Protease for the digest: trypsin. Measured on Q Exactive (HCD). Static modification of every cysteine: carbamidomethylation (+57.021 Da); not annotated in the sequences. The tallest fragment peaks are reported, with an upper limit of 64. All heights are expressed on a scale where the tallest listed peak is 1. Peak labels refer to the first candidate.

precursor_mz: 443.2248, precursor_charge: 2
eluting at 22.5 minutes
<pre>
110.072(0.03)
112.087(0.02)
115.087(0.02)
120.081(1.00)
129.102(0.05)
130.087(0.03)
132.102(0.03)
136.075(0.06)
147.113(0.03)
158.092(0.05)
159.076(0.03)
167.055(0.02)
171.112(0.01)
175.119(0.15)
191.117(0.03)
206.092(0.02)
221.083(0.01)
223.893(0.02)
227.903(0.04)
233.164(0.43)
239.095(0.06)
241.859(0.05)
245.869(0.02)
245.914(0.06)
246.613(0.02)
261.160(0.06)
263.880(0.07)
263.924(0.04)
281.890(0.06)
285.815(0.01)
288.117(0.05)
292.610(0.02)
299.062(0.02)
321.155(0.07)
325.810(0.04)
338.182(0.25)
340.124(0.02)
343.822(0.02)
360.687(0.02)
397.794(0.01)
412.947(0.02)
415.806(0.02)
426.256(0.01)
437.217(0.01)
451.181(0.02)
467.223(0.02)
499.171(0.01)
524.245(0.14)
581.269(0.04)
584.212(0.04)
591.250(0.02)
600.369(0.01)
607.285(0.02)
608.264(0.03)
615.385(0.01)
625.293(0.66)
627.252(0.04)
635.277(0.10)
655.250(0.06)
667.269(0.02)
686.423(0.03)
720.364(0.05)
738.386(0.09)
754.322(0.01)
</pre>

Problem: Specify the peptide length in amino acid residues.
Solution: 7 residues long.

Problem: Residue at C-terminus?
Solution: That is arginine (R).

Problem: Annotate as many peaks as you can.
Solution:
y1	175.119
y2	338.182
y3	467.223
y4	524.245
y5	625.293
b2	261.160
y1-NH3	158.092
y2-NH3	321.155
y5-H2O	607.285
y5-NH3	608.264
y6-H2O	720.364
y6-H2O++	360.687
a2	233.164
internal TG	159.076
internal TGE	288.117
internal TGEY	451.181
immonium R-NH3	112.087
immonium F	120.081
immonium Y	136.075

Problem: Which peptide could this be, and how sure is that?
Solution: FLTGEYR
ID confidence: 0.90

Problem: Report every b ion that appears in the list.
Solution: b2.

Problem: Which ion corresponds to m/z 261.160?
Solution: m/z 261.160, ion b2, the first 2 residues (FL), charge 1+.

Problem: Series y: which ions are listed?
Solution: y1, y2, y3, y4 and y5.

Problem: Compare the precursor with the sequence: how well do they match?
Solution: By calculation the m/z is 443.2269, which means an error of -4.7 ppm.